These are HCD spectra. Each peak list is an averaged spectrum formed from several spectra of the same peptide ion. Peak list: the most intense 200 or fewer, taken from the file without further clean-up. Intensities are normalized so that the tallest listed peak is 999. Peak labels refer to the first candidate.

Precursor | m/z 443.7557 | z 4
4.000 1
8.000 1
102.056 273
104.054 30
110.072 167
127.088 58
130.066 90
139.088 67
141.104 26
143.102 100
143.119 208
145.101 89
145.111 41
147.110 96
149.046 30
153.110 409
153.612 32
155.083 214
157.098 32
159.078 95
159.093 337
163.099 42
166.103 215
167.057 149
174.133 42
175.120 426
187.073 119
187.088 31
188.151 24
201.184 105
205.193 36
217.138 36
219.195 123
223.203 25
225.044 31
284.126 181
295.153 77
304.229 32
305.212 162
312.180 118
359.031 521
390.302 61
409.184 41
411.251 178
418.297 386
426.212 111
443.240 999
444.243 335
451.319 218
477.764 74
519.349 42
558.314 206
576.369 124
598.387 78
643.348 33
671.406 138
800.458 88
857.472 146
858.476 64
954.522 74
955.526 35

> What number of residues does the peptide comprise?
The peptide has 13 residues.

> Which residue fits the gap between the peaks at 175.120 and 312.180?
The gap comes to 137.060. The residue that fits is histidine (H), residue mass 137.059.

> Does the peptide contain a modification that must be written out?
Yes, record an iTRAQ 8-plex tag on the N-terminus.

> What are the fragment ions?
175.120 [y(1)]; 312.180 [y(2)]; 411.251 [y(3)]; 558.314 [y(4)]; 671.406 [y(5)]; 800.458 [y(6)]; 857.472 [y(7)]; 954.522 [y(8)]; 477.764 [y(8)^2+]; 418.297 [b(1)]; 519.349 [b(2)]; 576.369 [b(3)]; 295.153 [y(2)-NH3]; 390.302 [a(1)]; 284.126 [internal-EPG]; 643.348 [internal-PGELFV]; 102.056 [immonium E]; 110.072 [immonium H]; 305.212 [tag ion]; 858.476 [y(7) iso1]; 955.526 [y(8) iso1]

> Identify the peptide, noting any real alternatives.
(itraq8)-LTGLEPGELFVHR (99%)

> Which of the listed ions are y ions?
y1, y2, y3, y4, y5, y6, y7 and y8.

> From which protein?
Carbonic anhydrase 2 (can, P61517), residues 52 to 64.

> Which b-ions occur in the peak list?
b1, b2 and b3.